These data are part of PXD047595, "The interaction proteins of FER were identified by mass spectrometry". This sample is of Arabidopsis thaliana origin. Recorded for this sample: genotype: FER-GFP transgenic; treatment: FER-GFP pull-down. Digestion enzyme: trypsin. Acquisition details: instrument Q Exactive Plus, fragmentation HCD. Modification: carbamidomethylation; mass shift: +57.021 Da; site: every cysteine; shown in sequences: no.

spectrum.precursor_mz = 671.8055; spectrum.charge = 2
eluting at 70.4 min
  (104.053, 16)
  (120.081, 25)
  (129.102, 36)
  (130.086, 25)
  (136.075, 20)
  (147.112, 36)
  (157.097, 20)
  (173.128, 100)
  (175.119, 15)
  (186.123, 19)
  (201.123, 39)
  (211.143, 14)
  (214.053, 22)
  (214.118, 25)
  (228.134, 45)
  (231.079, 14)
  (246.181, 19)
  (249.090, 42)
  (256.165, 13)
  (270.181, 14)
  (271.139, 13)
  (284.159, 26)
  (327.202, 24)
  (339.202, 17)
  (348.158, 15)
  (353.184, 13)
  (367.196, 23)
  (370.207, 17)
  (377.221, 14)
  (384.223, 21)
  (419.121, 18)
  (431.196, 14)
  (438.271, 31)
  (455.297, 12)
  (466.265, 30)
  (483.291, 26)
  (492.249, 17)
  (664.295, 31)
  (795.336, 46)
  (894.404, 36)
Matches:
1. SLTM(ox)VMGDDMVK, very strong
PTMs: oxidation on M4
Precursor error: -1.0 ppm
Share of listed intensity explained: 54%
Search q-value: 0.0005
Precursor neutral mass: 1341.596 Da
Order not fixed by the main ion series: S1-L2, T3-M4, G7-D8
Peak identities: 147.112 [y1], 246.181 [y2], 377.221 [y3], 492.249 [y4], 664.295 [y6], 795.336 [y7], 894.404 [y8], 201.123 [b2], 129.102 [y1-H2O], 130.086 [y1-NH3], 284.159 [b3-H2O], 431.196 [b4-H2O], 173.128 [a2], 231.079 [int. TM(ox)-H2O], 249.090 [int. TM(ox)], 348.158 [int. TM(ox)V], 419.121 [int. MGDD], 104.053 [imm M]